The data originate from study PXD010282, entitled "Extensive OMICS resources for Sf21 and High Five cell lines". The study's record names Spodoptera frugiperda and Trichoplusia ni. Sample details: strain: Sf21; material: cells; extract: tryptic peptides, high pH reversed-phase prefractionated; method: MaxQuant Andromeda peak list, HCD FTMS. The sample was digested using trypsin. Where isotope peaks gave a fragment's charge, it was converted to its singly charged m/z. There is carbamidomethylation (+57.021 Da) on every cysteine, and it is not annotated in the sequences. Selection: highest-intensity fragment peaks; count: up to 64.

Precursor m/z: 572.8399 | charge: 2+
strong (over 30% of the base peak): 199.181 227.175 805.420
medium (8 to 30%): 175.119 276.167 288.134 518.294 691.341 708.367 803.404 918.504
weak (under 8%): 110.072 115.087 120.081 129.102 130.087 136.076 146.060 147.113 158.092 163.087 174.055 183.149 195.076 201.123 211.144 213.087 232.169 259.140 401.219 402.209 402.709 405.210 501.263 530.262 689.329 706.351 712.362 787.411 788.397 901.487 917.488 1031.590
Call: LLLPW(+3.99)LETR [0.90]
PTMs: oxidation to kynurenine on W5
Molecular formula: C54H89N13O14
Calculated mass: 1143.6652 Da
Precursor error: +0.0 ppm
Cleavages seen: 8 of 8
Measured neutral mass: 1143.665 Da
Labelled peaks: 805.42 is y6; 199.18 is a2; 227.18 is b2; 276.17 is y2; 918.50 is y7; 708.37 is y5; 518.29 is y4; 288.13 is PW(+3.99) internal; 691.34 is y5-NH3; 175.12 is y1; 401.22 is LPW(+3.99) internal; 788.40 is y6-NH3; 405.21 is y3; 787.41 is y6-H2O; 1031.59 is y8; 183.15 is LP-CO internal; 259.14 is y2-NH3; 530.26 is PW(+3.99)LE internal; 158.09 is y1-NH3; 501.26 is y4-NH3; 211.14 is LP internal; 901.49 is y7-NH3